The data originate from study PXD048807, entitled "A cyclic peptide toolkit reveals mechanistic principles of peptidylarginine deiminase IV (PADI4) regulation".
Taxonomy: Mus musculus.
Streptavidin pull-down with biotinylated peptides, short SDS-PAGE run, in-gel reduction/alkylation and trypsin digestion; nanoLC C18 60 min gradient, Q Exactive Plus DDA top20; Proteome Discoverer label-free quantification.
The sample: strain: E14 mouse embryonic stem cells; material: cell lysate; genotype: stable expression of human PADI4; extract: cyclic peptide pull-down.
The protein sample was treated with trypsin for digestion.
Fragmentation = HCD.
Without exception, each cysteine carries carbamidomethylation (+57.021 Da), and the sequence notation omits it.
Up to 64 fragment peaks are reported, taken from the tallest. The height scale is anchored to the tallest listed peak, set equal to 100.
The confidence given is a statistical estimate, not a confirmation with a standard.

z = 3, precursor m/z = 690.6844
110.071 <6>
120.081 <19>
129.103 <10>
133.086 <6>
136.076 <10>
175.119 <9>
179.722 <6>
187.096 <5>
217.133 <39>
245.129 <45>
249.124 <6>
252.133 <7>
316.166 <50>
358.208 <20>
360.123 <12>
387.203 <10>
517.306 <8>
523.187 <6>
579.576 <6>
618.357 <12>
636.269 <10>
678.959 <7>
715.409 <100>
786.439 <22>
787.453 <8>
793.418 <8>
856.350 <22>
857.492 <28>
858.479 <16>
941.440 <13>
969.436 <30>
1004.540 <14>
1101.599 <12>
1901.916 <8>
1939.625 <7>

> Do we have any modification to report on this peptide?
Yes, oxidation on M3.

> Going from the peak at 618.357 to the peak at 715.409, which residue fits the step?
A difference of 97.052 is observed; it matches proline (P), residue mass 97.053.

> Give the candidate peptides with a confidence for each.
LPM[+15.9949]DYYGIPFAAPTALASR [confident]

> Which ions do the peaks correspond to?
m/z 120.081: imm(F)
m/z 136.076: imm(Y)
m/z 175.119: y1
m/z 245.129: y2-NH3
m/z 316.166: y3-NH3
m/z 358.208: y7++
m/z 360.123: int(PM[+15.9949]D)
m/z 387.203: int(PFAA)
m/z 517.306: y5
m/z 523.187: int(PM[+15.9949]DY)
m/z 618.357: y6
m/z 636.269: b5
m/z 715.409: y7
m/z 786.439: y8
m/z 856.350: b7
m/z 857.492: y9
m/z 941.440: a8
m/z 969.436: b8
m/z 1004.540: y10
m/z 1101.599: y11